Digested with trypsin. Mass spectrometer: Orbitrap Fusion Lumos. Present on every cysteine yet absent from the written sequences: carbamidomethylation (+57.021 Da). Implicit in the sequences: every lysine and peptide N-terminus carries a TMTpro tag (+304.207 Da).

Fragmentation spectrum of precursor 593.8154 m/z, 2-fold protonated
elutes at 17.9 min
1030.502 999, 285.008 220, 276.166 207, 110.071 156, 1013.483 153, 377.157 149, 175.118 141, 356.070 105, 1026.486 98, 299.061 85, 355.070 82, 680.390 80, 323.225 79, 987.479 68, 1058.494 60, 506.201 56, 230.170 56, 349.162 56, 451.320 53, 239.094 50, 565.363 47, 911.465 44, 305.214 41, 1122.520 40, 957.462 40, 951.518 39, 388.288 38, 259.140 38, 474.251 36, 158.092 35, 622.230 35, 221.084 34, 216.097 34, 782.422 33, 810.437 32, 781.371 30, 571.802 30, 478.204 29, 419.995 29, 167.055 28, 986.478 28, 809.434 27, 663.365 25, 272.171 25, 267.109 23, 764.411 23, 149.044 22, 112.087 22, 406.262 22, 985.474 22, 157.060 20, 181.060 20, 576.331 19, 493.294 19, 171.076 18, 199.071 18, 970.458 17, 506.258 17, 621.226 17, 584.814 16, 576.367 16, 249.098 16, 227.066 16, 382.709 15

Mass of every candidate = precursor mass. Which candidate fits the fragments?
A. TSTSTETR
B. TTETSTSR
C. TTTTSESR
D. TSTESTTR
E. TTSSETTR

A. Ion types: b and y; matched: 8 for A, 3 for B, 3 for C, 6 for D and 6 for E.

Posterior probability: 0.99
Peak annotations: immonium R-NH3 (112.09), y1-NH3 (158.09), y1 (175.12), y2-NH3 (259.14), y2 (276.17), whole tag (305.21), b1 (406.26), b2 (493.29), y4 (506.26), b3-H2O (576.33), precursor-H2O^2+ (584.81), b4-H2O (663.37), b5-H2O (764.41), y7 (781.37), b5 (782.42), b6 (911.47)